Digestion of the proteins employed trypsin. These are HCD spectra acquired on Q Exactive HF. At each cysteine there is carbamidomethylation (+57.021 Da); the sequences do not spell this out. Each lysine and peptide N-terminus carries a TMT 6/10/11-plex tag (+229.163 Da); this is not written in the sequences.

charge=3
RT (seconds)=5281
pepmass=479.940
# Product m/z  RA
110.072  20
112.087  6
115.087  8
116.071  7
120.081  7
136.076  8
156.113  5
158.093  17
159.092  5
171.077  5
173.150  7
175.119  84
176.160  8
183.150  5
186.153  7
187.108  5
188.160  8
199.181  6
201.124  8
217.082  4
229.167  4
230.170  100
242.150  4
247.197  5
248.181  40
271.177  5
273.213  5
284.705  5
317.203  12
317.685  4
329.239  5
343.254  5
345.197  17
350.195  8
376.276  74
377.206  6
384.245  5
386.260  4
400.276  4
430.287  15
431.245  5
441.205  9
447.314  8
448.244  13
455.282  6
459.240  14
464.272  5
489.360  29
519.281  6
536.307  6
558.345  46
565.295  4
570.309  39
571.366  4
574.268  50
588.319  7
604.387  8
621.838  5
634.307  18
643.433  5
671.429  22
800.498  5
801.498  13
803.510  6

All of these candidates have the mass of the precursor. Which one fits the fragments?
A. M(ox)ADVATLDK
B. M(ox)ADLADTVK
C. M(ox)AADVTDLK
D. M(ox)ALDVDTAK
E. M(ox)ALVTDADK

C, that is, M(ox)AADVTDLK. Totals of matched b and y ions: 4 for A, 3 for B, 7 for C, 4 for D and 3 for E.

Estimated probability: 99%
Matched peaks: 230.170: cleaved tag; 376.276: y1; 377.206: b1; 384.245: b2-CH4SO; 448.244: b2; 455.282: b3-CH4SO; 489.360: y2; 519.281: b3; 570.309: b4-CH4SO; 604.387: y3; 634.307: b4